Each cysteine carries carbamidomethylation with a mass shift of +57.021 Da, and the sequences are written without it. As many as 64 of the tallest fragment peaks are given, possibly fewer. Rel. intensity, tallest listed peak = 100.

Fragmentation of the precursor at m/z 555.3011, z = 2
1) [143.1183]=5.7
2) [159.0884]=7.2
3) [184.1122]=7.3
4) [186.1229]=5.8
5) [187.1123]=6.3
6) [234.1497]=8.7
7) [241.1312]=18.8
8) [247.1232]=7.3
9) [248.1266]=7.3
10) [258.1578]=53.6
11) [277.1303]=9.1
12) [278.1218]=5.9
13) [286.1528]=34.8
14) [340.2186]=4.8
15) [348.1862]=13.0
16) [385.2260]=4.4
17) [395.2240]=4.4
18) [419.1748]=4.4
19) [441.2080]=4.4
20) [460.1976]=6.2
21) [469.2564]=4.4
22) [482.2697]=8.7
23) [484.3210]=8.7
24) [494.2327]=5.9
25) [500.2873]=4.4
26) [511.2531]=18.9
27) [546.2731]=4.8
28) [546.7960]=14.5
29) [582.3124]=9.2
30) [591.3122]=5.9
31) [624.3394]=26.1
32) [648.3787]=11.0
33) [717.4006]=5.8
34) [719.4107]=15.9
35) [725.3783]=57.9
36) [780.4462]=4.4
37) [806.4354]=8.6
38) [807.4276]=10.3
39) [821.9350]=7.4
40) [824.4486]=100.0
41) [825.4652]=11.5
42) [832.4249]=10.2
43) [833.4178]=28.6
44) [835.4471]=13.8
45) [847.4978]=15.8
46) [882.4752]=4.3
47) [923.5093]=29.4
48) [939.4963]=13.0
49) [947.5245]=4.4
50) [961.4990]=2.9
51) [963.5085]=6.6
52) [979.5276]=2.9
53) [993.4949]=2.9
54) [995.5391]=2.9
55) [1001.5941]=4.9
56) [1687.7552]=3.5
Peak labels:
- 247.1232: y4-H2O(2+)
- 258.1578: a2
- 286.1528: b2
- 348.1862: y3
- 385.2260: b3
- 494.2327: y4-NH3
- 511.2531: y4
- 546.7960: precursor-NH3(2+)
- 624.3394: y5
- 725.3783: y6
- 806.4354: y7-H2O
- 807.4276: y7-NH3
- 824.4486: y7
- 923.5093: y8
- 963.5085: b8
Likeliest peptide: WVVTLYNSK (99%)
Chemical formula: C53H80N12O14 | Calculated mass: 1108.5917 Da | Precursor mass error: -3.6 ppm | Share of listed intensity explained: 55% | Protein: Dehydrogenase/reductase SDR family member 1 (Dhrs1, Q99L04) | Protein's organism: Mus musculus | Precursor neutral mass: 1108.588 Da | Residues whose order the peaks leave open: N7-S8

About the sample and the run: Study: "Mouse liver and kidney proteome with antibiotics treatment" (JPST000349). The sample material stems from Mus musculus. The protein sample was treated with trypsin for digestion. The instrument was TripleTOF 5600.